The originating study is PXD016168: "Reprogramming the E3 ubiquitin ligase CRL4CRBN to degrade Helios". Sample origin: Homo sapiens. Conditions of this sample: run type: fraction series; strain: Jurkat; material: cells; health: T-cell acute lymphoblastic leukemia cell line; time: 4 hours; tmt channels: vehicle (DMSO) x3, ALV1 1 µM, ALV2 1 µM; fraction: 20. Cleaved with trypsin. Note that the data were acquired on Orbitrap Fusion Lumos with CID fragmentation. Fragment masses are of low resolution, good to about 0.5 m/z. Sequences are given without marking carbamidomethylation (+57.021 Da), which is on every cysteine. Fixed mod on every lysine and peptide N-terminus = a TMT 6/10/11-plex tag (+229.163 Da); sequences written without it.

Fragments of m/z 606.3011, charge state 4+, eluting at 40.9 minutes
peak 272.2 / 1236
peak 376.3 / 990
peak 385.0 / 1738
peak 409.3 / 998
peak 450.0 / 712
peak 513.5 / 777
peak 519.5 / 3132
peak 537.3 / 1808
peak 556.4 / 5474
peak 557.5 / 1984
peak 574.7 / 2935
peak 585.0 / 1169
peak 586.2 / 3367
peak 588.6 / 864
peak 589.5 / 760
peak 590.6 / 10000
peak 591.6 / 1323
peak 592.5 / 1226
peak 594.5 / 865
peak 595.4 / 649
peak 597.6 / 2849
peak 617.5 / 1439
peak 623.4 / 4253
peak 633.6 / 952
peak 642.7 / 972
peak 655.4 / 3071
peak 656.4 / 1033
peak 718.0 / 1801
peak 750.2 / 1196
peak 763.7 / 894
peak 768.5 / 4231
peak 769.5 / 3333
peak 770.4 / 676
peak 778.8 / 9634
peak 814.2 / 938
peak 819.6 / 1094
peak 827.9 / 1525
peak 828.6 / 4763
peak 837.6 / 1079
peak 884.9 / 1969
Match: NPDGHM(ox)DGLTTNGVLVM(ox)HPR (99%)
Mods: oxidation on M6 and oxidation on M17 | Formula: C98[13C]4H165N30[15N]O33S2 | Error: +0.9 ppm | Matched intensity: 46% | Bonds covered: 8 of 19 | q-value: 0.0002 | From protein: E3 ubiquitin-protein ligase pellino homolog 2 (PELI2, Q9HAT8) | Organism: Homo sapiens | Precursor neutral mass: 2421.175 Da
Assignments: 272.2 is y2, 385.0 is y6++, 409.3 is y3, 556.4 is y4 or b3, 623.4 is y17+++, 633.6 is b10-H2O++, 642.7 is b10++, 655.4 is y5, 656.4 is y5 iso1, 718.0 is b18+++, 750.2 is b12++ or b19+++, 763.7 is y14++, 768.5 is y6, 778.8 is b13++, 827.9 is b14++ or y15-H2O++, 884.9 is b15++